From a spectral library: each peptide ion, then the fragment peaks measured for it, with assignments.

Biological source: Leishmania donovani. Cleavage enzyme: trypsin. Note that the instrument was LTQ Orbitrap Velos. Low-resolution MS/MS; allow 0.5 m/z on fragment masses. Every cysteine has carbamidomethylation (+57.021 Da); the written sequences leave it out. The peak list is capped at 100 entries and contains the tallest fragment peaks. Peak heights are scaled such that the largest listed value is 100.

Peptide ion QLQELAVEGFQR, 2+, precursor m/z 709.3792
215.02|8
242.21|18 <b2>
256.15|11
258.07|13
285.12|12 <y2-H2O>
288.18|8
340.17|8
370.13|7 <b3>
382.85|7
384.06|10
389.32|7
405.37|17
413.39|16
419.27|9
440.91|7
449.19|9
476.26|10
480.15|14
483.23|11
491.45|12
492.19|10
498.28|21
504.33|8
507.34|13 <y4>
508.25|25
510.21|9
518.33|12
531.24|16
540.35|8
544.29|8
547.35|45
550.29|8
557.24|10
563.28|18
566.03|20
583.24|8
585.32|9
591.35|10
594.19|10
595.29|31 <b5-NH3>
602.30|9
611.47|8
616.08|11
619.33|9 <y5-NH3>
624.26|14
628.32|12
630.28|14
636.29|42 <y5>
645.22|9
649.08|17
649.82|20
655.24|10
661.45|7
662.32|19
666.38|28 <b6-NH3>
669.35|8
673.33|20
675.14|13
682.53|19
724.43|7
735.44|14 <y6>
750.42|10
769.41|9
777.58|11
782.48|11 <b7>
788.43|9
806.42|82 <y7>
818.37|8
827.37|8
836.53|7
838.20|10
854.76|14
860.37|8
868.53|9
871.48|100
874.42|10
893.51|39 <b8-H2O>
896.37|11
909.43|35
911.38|10 <b8>
919.62|21 <y8>
941.49|16
943.54|8
952.21|12
961.65|11
987.43|11
1014.29|9
1034.46|62
1048.56|14 <y9>
1084.44|10
1131.62|22
1132.67|76
1133.61|12
1141.79|8
1177.90|9
1226.63|9 <b11-NH3>
1244.75|7
1261.38|9
1270.61|8
1301.85|8
Conf.: 0.99

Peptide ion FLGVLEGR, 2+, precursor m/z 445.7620
133.00|1
157.01|1
158.11|2
160.09|1
173.15|1
175.13|4 <y1>
179.02|1
183.04|8
187.11|1
199.18|3
201.14|3
205.13|1
207.16|2
211.09|6
216.10|4
226.32|1
227.12|1
228.10|3
232.22|5 <y2>
233.08|48 <a2>
234.20|1
235.14|2
243.12|2
245.18|4
249.11|2
260.36|2
261.09|29 <b2>
262.17|2
273.08|1
296.15|2
303.19|2
311.20|1
314.26|2
315.29|1
316.16|3
318.19|10 <b3>
324.55|1
326.18|6
333.09|1
334.16|2
339.33|1
340.93|45
347.93|3
348.95|2
356.95|1
359.25|2
361.13|11 <y3>
364.57|1
369.38|3
371.15|3
372.20|3
381.35|2
383.11|2
388.01|1
389.25|22 <a4>
399.27|2
400.15|2
401.28|3
403.24|1
409.23|2
410.05|2
411.29|3
415.83|9
417.24|21 <b4>
418.34|3 <b4+i>
422.25|1
451.29|3
452.29|2
456.13|2
472.22|2
474.26|53 <y4>
485.28|1
502.30|2
518.21|1
530.36|4 <b5>
555.20|1
559.28|4
564.30|3
567.24|1
573.20|4
574.38|3
578.07|1
582.25|2
588.38|1
590.71|1
602.37|1
611.32|1
630.34|100 <y6>
656.36|2
659.38|4 <b6>
662.44|2
664.53|2
679.31|23
688.14|3
706.51|2
716.38|1
743.35|3 <y7>
758.39|1
775.48|2
792.53|4
Conf.: 0.99

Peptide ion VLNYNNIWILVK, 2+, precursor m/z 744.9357
227.05|6
228.13|9 <y2-H2O>
246.15|16 <y2>
250.06|6
327.21|29 <b3>
329.17|10
352.10|14
357.07|6
359.26|35 <y3>
373.07|7
389.22|13
401.21|7
413.18|7
417.19|13
419.16|7
451.24|11
454.12|6
462.00|11
472.34|34 <y4>
474.24|10
490.39|8
519.26|10
524.54|7
536.30|12
544.26|11
550.26|6
556.22|7
559.35|8
564.31|19
572.31|7
602.30|11
604.18|8 <b5>
619.52|9
620.94|8
630.41|8
639.35|18
647.46|12
658.40|72 <y5>
661.06|10
662.33|6
680.53|9
685.69|18
691.56|12
714.34|17
726.43|10
742.44|6
760.42|7
768.59|7
771.47|16 <y6>
776.34|8
785.49|19
797.32|18
805.91|7
814.44|18 <b7-NH3>
817.27|8
831.47|16 <b7>
842.63|6
848.47|6
859.53|12
879.41|9
885.57|32 <y7>
888.48|6
897.59|7
914.52|10
924.49|6
935.77|8
936.94|11
955.45|7
956.82|7
960.90|12
962.34|9
965.48|14
982.47|12
999.55|100 <y8>
1009.03|32
1017.25|27
1069.68|6
1071.54|44
1072.80|6
1096.52|7
1105.47|9
1113.50|21 <b9-NH3>
1130.58|25 <b9>
1155.61|8
1162.56|49 <y9>
1172.66|8
1226.35|10
1227.66|10
1241.74|12
1243.62|22 <b10>
1258.85|10
1259.68|16 <y10-NH3>
1276.60|84 <y10>
1291.70|11
1298.47|6
1314.62|8
1325.29|15
1326.61|7
1342.72|29 <b11>
1400.82|9
Conf.: 0.99

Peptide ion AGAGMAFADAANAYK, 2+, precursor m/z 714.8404
227.07|12
238.12|12
249.16|21
256.07|8
257.18|8 <b4>
264.04|12
277.13|14
292.08|17
293.20|11
295.24|9
333.20|12
341.17|13
353.17|10
360.17|8
373.17|14
375.26|18
381.28|8 <y3>
383.25|20
388.31|15 <b5>
389.20|12
392.17|8
406.27|16
435.09|21
441.21|21 <b6-H2O>
444.30|10
450.20|10
456.28|10
459.10|20
488.29|9
514.30|8
518.17|15
530.35|23
532.34|11
544.24|11
551.49|17
566.31|9 <y5>
572.40|11
577.28|10
588.33|31 <b7-H2O>
592.50|8
601.23|11
602.59|8
606.35|15 <b7>
618.35|26
621.40|9
637.39|15 <y6>
638.61|10
639.72|14
647.35|10
656.04|9
657.22|16
659.37|13 <b8-H2O>
668.48|11
676.25|12
677.34|15 <b8>
679.36|19 <y14(2+)>
681.41|11
687.39|20
729.34|12
731.50|10
734.50|52
748.57|12
752.50|37 <y7>
764.54|13
772.50|9
792.29|11
794.43|10
795.41|19
810.57|10
823.45|57 <y8>
827.22|10
830.48|9
836.35|13
837.56|16
865.49|17
879.38|13
881.35|12
892.47|21
895.24|11
901.87|13
909.47|42
964.46|14
969.84|11
970.57|100 <y9>
993.62|31
996.55|17
1022.57|16
1031.33|11
1035.39|8
1041.58|75 <y10>
1052.31|9
1088.58|14
1120.44|10
1133.60|19
1136.67|43
1151.63|49
1155.60|10 <y11-NH3>
1238.37|24
1256.57|10
1281.59|12
Conf.: 0.99

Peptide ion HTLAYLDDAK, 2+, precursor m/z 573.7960
173.05|8
185.01|7
211.03|9 <a2>
213.21|14
218.10|62 <y2>
230.17|10
234.12|12
237.66|11
239.09|33 <b2>
241.03|8
242.11|9
244.94|9
258.05|9
263.04|7
272.16|24
274.13|8
284.13|11
288.05|8
290.09|24
298.11|7
306.21|11
312.12|14
317.15|8
330.12|10
333.19|37 <y3>
346.15|8
352.13|16 <b3>
357.15|10
358.57|8
359.28|9
373.18|9
379.20|9
387.21|11
399.34|13
405.25|14 <b4-H2O>
410.76|10
423.31|10 <b4>
424.32|15
427.10|7
428.11|9
432.20|7
440.23|11
445.25|16
453.22|7
458.98|16
460.28|8
468.33|7
470.26|13
476.01|10
488.69|7
490.24|10
500.45|10
502.22|14
507.97|12
511.28|9
516.22|11
527.05|7
528.22|16
530.35|14
534.79|7
537.50|10
538.23|15
544.18|10
546.58|11
626.24|8
632.49|10
638.95|7
644.40|17
648.93|8
667.33|20
681.40|10
714.60|12
717.32|7
724.30|9 <y6>
731.39|7
735.47|11
771.40|8
774.33|16
774.94|8
776.39|9
793.33|10
795.41|13 <y7>
796.33|23 <b7-H2O>
799.79|7
806.35|9
830.84|12
890.46|16 <y8-H2O>
893.56|15
908.44|67 <y8>
911.44|100 <b8-H2O>
917.57|8
929.34|35 <b8>
934.51|8
957.35|7
982.54|12
999.50|14
1009.54|29 <y9>
1019.46|16
1020.66|11
1043.85|8
Conf.: 0.99

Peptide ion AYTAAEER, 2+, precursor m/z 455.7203
136.02|5 <immonium Y>
166.05|2
169.07|3
172.13|2
175.08|2 <y1>
187.10|2
191.04|2
199.24|1
204.96|9
207.06|10 <a2>
209.08|2
217.05|4 <b2-H2O>
223.10|2
226.13|2
227.12|1
235.14|11 <b2>
242.10|2
243.04|1
245.16|2
251.02|1
254.09|2
258.19|1
279.11|3
285.20|3
297.14|5
304.12|9 <y2>
310.17|2
313.24|1
315.16|2
321.14|2
326.19|2
329.43|2
334.26|2
336.20|5 <b3>
339.01|2
341.17|1
343.25|2
356.27|3
361.12|4
366.25|2
367.22|1
374.91|2
377.11|1
379.14|2
384.19|8
387.32|3
389.26|4 <b4-H2O>
394.58|3
396.21|2
397.34|2
403.36|1
410.22|3
411.07|4
413.13|3
414.34|2
417.35|2
419.06|1
419.93|3
421.23|2
424.40|4
427.05|100
430.28|2
433.21|4 <y3>
473.26|2
474.83|1
477.28|1
478.27|2
483.29|2
490.26|2
504.24|16 <y4>
528.31|9
530.26|1
546.23|2
550.13|2
565.37|2
574.38|3
575.38|11 <y5>
577.41|2
589.06|2
604.58|3
607.26|2
631.68|3
639.37|2
648.33|2
658.47|5
660.20|9
665.36|6
676.33|14 <y6>
684.57|3
686.53|4
687.32|1
710.39|3
718.25|3 <b7-H2O>
723.40|1
735.41|2
754.35|1
756.28|2
768.35|2
781.43|2
783.43|1
Conf.: 0.99